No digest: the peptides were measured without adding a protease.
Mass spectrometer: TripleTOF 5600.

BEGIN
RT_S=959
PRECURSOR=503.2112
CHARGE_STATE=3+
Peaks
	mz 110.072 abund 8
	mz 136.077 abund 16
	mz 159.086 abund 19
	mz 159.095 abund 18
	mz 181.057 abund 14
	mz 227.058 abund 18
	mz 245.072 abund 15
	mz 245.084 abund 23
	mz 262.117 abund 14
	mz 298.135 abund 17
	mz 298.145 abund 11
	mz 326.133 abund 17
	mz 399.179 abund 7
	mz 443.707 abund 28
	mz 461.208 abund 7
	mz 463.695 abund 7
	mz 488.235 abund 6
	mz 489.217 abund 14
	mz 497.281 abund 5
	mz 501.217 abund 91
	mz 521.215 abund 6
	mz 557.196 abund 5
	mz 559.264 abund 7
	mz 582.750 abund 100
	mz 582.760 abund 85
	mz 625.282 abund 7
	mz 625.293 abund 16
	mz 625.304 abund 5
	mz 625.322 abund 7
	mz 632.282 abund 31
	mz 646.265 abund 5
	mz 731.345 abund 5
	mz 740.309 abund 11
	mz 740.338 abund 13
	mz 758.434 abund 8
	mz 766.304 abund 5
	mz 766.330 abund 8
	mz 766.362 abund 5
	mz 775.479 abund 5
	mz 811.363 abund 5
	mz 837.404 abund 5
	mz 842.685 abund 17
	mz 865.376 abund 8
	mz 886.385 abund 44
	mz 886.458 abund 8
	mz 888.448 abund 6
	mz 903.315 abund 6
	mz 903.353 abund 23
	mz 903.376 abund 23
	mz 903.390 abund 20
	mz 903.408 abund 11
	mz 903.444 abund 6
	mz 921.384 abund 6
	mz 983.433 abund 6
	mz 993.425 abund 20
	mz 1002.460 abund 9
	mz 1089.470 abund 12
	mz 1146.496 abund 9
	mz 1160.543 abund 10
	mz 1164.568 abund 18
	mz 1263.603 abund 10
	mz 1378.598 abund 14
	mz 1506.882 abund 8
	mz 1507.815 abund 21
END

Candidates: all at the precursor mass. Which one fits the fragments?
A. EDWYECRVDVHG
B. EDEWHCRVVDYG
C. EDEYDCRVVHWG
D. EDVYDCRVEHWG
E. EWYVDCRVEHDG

Choose D, EDVYDCRVEHWG. How many b and y ions does each candidate match? 4 for A, 5 for B, 6 for C, 10 for D and 1 for E.

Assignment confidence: 99%
Annotated peaks: 262.117 [y(2) +WG], 399.179 [y(3) +H], 886.385 [y(7)], 443.707 [y(7)^2+], 501.217 [y(8)^2+ +D], 582.750 [y(9)^2+ +Y], 1263.603 [y(10) +V], 632.282 [y(10)^2+], 1378.598 [y(11) +D], 245.072 [b(2) +ED], 766.362 [y(6)-NH3], 983.433 [y(8)-H2O], 1146.496 [y(9)-H2O], 227.058 [b(2)-H2O], 326.133 [b(3)-H2O], 489.217 [b(4)-H2O], 488.235 [int. CRVE], 110.072 [immonium H], 136.077 [immonium Y]